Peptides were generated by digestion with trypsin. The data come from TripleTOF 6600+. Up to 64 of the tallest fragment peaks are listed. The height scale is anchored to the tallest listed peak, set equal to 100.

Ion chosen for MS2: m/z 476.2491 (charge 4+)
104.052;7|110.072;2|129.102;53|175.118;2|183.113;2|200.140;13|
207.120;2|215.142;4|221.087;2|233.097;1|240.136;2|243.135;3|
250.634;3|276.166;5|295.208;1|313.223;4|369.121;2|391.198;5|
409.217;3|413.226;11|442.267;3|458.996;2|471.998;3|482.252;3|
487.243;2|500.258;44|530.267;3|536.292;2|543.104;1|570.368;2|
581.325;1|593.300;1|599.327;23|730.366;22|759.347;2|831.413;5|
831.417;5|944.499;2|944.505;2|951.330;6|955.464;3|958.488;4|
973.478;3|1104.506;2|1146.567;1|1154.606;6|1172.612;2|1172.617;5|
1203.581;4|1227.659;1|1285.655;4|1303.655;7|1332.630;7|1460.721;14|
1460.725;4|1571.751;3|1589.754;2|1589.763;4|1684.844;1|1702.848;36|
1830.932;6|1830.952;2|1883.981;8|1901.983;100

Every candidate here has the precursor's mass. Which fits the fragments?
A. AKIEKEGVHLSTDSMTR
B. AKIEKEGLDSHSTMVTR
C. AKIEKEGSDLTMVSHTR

C, namely AKIEKEGSDLTMVSHTR. Matching b and y ions: 13 for A, 15 for B and 26 for C.

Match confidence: 99%
Identified fragments:
y1+ 175.118
y2+ 276.166
y3+ 413.226
y3++ 207.120
y4+ 500.258
y4++ 250.634
y5+ 599.327
y6+ 730.366
y7+ 831.413
y8+ 944.499
y9++ 530.267
y10+ 1146.567
y11+ 1203.581
y12+ 1332.630
y13+ 1460.721
y14+ 1589.763
y15+ 1702.848
y16+ 1830.932
b2+ 200.140
b3+ 313.223
b4+ 442.267
b5+ 570.368
b9+ 958.488
b10++ 536.292
b11+ 1172.617
b12+ 1303.655
y4-H2O+ 482.252
y5-H2O+ 581.325
y14-H2O+ 1571.751
y15-H2O+ 1684.844
b2-NH3+ 183.113
b3-H2O+ 295.208
b11-H2O+ 1154.606
b12-H2O+ 1285.655
parent-NH3++++ 471.998
parent+ 1901.983
internal TM 233.097
internal IE 243.135
M immonium 104.052
H immonium 110.072